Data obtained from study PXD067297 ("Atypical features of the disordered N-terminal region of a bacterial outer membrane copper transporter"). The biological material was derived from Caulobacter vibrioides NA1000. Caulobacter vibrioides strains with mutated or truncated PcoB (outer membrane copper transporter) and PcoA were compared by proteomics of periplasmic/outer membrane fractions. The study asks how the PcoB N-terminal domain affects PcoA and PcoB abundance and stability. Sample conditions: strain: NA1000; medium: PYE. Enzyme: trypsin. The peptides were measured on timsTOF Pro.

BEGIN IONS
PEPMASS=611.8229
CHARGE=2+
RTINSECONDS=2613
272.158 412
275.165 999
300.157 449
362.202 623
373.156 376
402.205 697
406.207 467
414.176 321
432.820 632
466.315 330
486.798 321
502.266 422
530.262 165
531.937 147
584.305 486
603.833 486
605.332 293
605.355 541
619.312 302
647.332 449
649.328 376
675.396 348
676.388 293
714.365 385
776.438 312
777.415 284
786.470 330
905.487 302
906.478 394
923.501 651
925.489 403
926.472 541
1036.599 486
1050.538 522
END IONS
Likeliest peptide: ADLFTAVVMQK (prob. 0.90)
Error: -9.4 ppm | Explained intensity: 29% | Taxon: Caulobacter vibrioides | Observed mass: 1221.631 Da | Order not shown by the fragments: A1-D2, M9-K11
Ion assignments: 406.207 [y3] | 675.396 [y6] | 776.438 [y7] | 923.501 [y8] | 1036.599 [y9] | 300.157 [b3] | 619.312 [b6] | 905.487 [y8-H2O] | 906.478 [y8-NH3] | 530.262 [b5-H2O] | 272.158 [a3]